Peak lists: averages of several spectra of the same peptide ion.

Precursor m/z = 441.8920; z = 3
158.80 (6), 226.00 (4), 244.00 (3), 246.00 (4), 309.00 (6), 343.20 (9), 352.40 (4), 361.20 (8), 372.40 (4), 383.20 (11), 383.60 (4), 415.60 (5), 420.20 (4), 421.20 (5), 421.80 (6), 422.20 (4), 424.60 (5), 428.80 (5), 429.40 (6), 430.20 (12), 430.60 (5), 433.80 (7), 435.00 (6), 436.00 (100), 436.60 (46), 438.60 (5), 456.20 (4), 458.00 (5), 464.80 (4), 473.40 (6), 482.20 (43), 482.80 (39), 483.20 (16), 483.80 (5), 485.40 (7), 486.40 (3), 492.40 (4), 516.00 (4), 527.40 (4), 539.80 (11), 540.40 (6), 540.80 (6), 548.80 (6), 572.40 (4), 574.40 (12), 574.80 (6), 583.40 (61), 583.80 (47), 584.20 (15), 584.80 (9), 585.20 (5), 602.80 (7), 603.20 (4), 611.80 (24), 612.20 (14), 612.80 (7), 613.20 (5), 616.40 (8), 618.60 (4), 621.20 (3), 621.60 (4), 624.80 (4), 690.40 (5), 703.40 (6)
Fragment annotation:
precursor-H2O+++ 436.00
y10++ 583.40
y8++ 482.20
y11++ 611.80
a5+ 430.20
y10-H2O++ 574.40
y9++ 539.80
b4-H2O+ or y6-H2O++ 343.20
b4+ 361.20
y5+ 616.40
y4+ 485.40
y6+ 703.40
y3+ 372.40
b6+ 621.20
Candidates:
1. TGSDPYSMLKPK, probability 99%
Mods: none | Elemental formula: C58H94N14O19S | Calculated mass: 1322.6540 Da | Share of listed intensity explained: 43% | Cleavages seen: 8 of 11

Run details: Sample origin: Danio rerio. The fragments were produced by CID. Expect fragment mass errors of up to 0.5 m/z.